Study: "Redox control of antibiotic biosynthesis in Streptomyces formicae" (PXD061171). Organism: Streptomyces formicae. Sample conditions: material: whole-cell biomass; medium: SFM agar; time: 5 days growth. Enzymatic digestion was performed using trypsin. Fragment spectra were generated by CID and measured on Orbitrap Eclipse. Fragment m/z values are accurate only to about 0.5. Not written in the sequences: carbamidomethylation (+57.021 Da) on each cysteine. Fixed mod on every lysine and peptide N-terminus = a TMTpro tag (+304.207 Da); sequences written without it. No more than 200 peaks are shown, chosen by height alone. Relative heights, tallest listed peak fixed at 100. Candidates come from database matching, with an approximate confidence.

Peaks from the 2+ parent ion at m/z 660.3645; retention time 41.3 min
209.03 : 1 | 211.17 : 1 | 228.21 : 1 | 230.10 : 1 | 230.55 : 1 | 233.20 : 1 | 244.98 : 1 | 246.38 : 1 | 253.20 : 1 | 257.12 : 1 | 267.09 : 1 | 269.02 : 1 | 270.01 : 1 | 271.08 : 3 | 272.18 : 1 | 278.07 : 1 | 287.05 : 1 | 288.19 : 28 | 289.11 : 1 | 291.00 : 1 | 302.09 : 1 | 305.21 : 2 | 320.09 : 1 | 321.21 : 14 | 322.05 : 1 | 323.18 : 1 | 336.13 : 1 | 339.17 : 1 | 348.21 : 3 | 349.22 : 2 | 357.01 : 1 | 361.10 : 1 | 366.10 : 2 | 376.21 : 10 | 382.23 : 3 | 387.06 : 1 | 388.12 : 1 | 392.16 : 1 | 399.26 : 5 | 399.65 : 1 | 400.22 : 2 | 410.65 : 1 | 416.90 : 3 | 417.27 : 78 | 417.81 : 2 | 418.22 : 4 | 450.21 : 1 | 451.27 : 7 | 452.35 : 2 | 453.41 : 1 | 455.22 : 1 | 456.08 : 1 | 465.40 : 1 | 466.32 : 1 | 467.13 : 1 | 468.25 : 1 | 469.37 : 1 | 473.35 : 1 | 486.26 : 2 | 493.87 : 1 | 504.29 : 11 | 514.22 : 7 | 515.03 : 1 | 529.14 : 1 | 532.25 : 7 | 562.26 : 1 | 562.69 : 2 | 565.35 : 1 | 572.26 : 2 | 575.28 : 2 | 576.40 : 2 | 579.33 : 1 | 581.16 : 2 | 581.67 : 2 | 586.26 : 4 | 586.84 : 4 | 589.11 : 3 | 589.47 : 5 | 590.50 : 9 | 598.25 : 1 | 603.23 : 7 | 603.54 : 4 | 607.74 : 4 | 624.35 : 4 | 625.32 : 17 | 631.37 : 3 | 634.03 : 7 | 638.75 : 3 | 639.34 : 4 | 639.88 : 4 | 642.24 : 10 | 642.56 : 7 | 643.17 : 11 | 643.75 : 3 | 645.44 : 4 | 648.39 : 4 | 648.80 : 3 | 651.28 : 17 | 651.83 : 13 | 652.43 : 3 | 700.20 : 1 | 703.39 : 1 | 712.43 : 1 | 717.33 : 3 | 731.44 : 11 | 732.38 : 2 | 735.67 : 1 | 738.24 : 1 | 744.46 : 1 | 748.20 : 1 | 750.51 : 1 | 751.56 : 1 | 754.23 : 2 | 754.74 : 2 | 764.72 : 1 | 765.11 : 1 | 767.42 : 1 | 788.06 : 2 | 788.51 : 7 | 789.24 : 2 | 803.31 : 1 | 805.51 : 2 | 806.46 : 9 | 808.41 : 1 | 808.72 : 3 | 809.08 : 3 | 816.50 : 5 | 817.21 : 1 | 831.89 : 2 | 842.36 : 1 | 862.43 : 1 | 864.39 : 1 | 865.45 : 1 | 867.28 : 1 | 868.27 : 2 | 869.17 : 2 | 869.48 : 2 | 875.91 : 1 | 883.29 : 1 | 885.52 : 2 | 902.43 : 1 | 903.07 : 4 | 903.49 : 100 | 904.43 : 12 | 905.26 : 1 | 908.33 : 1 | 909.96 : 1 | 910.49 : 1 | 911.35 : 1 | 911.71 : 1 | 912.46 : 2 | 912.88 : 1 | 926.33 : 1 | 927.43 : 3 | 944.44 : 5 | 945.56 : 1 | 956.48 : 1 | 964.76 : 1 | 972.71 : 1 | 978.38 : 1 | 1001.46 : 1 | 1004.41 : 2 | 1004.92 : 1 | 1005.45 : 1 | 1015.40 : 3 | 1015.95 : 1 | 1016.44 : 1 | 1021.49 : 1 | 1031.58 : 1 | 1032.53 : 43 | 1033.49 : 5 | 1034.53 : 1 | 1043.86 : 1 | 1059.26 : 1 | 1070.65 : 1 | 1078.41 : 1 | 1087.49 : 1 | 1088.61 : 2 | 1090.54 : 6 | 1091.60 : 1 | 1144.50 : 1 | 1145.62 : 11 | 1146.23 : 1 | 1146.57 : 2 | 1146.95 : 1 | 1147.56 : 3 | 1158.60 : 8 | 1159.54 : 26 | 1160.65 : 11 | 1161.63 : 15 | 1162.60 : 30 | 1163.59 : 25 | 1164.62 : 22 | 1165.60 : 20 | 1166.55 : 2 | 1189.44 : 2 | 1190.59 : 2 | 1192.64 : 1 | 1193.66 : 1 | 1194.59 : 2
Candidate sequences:
* AQVQGDELR - 0.99
Precursor mass error: -1.6 ppm; Explained intensity: 43%; Backbone bonds with an ion: 8 of 8; Measured neutral mass: 1318.714 Da; Stretches of unproven order: none
Peak identities: y2-NH3 = 271.08, y2 = 288.19, a1 = 348.21, b1 = 376.21, y3-H2O = 399.26, y3 = 417.27, b2-H2O = 486.26, b2 = 504.29, y4-H2O = 514.22, y4-H2O M+1 = 515.03, y4 = 532.25, y5-NH3 = 572.26, b3-NH3 = 586.26, prec-H2O^2 = 651.28, y6 = 717.33, b4 = 731.44, b4 M+1 = 732.38, b5 = 788.51, y7 = 816.50, b6 = 903.49, b6 M+1 = 904.43, y8-NH3 = 927.43, y8 = 944.44, y8 M+1 = 945.56, b7 = 1032.53, b7 M+1 = 1033.49, b8 = 1145.62